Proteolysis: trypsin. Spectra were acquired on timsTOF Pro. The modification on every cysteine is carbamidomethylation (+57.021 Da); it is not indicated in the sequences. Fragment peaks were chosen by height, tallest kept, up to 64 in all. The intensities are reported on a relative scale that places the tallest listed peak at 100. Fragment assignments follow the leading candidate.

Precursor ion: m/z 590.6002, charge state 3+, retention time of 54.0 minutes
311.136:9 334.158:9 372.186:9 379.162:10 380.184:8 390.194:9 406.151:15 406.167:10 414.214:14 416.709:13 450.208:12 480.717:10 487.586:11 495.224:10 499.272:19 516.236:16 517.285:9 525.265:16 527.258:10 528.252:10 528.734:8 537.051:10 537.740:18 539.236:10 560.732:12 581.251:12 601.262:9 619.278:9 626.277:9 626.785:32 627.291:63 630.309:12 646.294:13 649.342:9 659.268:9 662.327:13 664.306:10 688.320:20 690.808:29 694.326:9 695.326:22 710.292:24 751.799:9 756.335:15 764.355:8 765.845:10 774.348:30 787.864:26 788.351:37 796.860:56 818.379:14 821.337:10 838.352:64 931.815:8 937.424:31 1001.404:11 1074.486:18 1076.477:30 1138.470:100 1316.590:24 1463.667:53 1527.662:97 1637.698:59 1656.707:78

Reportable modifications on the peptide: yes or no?
Affirmative: oxidation on M11.

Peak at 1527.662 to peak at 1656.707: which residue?
Between the peaks lies a gap of 129.045, matching glutamate (E), for which the residue mass is 129.043.

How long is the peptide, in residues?
13 residues.

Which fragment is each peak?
{"b3-H2O": 372.186, "b3": 390.194, "internal LHY": 414.214, "y3": 450.208, "internal FELH": 527.258, "y8-H2O++": 560.732, "y4": 581.251, "y9++": 626.277, "y5-CH4SO": 646.294, "y10++": 690.808, "y5": 710.292, "y6-CH4SO": 774.348, "y6": 838.352, "y7": 1001.404, "y8": 1138.470, "y10-CH4SO": 1316.590, "y11-CH4SO": 1463.667, "y11": 1527.662, "y12": 1656.707}

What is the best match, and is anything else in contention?
IEFELHYQEMM(ox)QR - strong

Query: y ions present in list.
y3, y4, y5, y6, y7, y8, y9, y10, y11 and y12.

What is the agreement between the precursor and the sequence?
Calc. m/z 590.6044, error -7.1 ppm.